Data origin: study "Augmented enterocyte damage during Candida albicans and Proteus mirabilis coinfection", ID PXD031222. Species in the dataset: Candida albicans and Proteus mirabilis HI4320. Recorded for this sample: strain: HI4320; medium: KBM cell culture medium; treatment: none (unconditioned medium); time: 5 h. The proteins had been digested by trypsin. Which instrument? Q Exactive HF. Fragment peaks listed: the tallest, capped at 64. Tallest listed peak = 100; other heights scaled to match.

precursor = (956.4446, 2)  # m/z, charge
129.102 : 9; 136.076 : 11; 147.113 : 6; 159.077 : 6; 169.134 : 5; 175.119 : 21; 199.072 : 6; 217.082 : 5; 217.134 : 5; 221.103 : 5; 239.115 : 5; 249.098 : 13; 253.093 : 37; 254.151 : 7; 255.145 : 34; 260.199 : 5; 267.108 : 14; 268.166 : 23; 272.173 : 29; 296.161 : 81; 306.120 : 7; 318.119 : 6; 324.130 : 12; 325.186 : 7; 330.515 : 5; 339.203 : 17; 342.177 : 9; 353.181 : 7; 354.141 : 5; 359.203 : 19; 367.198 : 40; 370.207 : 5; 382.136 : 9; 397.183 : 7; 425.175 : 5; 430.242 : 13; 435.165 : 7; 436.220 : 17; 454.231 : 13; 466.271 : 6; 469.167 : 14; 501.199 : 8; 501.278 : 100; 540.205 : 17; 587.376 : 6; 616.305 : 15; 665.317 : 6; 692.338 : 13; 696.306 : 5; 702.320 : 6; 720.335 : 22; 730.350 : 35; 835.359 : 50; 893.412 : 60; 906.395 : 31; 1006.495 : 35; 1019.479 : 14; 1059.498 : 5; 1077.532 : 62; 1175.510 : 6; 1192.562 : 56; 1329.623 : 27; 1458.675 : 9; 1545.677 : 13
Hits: {"[Gln->pyro-Glu]-QALASEHDALYNDAASPR": 0.99}
PTMs: cyclisation to pyroglutamate on the N-terminus
Elemental formula: C81H122N24O30
Bond coverage: 15 of 17
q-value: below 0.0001
Taxon: Proteus mirabilis
Observed mass: 1910.875 Da
Order not shown by the fragments: Q1-L3
Identified fragments: 501.28 [y5+]; 296.16 [b3+]; 1077.53 [y10+]; 893.41 [y8+]; 1192.56 [y11+]; 835.36 [b8+]; 367.20 [b4+]; 253.09 [HD internal]; 730.35 [y7+]; 1006.50 [y9+]; 255.15 [y2-NH3+]; 906.40 [b9+]; 272.17 [y2+]; 1329.62 [y12+]; 268.17 [a3+]; 720.34 [b7+]; 175.12 [y1+]; 359.20 [y3+]; 436.22 [b5-H2O+]; 339.20 [a4+]; 616.31 [y6+]; 1019.48 [b10+]; 469.17 [SEHD internal]; 267.11 [EH internal]; 454.23 [b5+]; 249.10 [EH-H2O internal]; 430.24 [y4+]; 692.34 [a7+]; 324.13 [HDA internal]; 136.08 [imm(Y)]; 1458.68 [y13+]; 342.18 [y3-NH3+]; 382.14 [EHD internal]; 665.32 [y12++]; 199.07 [SE-H2O internal]; 159.08 [AS internal]; 702.32 [b7-H2O+]; 217.08 [SE internal]; 354.14 [SEH internal]; 239.12 [EH-CO internal]